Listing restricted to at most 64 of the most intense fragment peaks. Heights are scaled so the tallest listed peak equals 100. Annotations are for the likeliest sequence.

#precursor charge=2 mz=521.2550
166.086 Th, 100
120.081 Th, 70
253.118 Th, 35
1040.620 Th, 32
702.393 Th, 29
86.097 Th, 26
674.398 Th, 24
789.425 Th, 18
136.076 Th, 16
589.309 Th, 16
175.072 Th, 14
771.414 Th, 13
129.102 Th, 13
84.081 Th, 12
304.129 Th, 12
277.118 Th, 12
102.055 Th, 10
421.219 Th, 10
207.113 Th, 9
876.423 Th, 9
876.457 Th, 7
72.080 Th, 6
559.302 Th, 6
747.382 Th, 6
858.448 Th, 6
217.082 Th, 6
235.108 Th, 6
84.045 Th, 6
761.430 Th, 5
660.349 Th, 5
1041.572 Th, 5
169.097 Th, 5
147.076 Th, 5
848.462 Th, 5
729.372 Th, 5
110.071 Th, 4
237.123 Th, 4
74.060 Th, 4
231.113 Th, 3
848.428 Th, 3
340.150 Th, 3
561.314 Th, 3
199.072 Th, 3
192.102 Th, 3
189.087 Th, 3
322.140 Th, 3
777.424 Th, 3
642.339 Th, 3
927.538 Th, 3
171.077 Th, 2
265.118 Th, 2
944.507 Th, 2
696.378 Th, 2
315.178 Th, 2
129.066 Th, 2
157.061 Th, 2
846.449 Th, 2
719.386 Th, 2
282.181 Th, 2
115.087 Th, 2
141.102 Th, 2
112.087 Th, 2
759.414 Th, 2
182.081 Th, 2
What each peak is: y1 (166.086), Imm-F (120.081), Imm-L/I (86.097), y2-18 (277.118), Imm-E (102.055), b8 (876.423), b5 (559.302), b7 (747.382), Imm-E-18 (84.045), b6 (660.349), b7-18 (729.372), Imm-T (74.060), a8 (848.428), b6-18 (642.339), b3 (315.178), a7 (719.386), Imm-R-17 (112.087)
Call: SARLMTSEF
Confidence in the match: 0.99
Elemental formula: C44H72N12O15S
Calculated mass: 1040.4961 Da
Precursor mass error: -0.6 ppm
Explained intensity: 42%
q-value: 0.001
Protein's organism: Homo sapiens
Observed mass: 1040.495 Da
Order not fixed by the main ion series: S1-R3, L4-M5
Further peaks fit a co-eluting peptide: YTRPAISSF [z=2] - y2 (253.118), b2 (265.118), y3 (340.150), b3 (421.219), b5 (589.309), b6 (702.393), y7 (777.424), b7 (789.425), b8 (876.457)

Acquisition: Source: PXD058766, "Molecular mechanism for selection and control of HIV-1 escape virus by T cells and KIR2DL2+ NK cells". Species in the dataset: Homo sapiens and Human immunodeficiency virus 1. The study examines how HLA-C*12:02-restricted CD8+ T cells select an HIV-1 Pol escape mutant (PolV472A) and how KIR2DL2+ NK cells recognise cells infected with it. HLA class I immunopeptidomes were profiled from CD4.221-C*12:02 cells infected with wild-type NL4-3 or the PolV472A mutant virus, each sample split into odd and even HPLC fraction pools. Recorded for this sample: strain: CD4.221-C*12:02; material: B lymphoblastoid cells; treatment: HIV-1 NL4-3 PolV472A infection; genotype: virus Pol V472A mutant; time: 3 days post infection; extract: HLA class I peptides (W6/32 immunoprecipitation); fraction: even fraction pool. The peptides were not produced by a protease digestion step. Acquired on Q Exactive HF.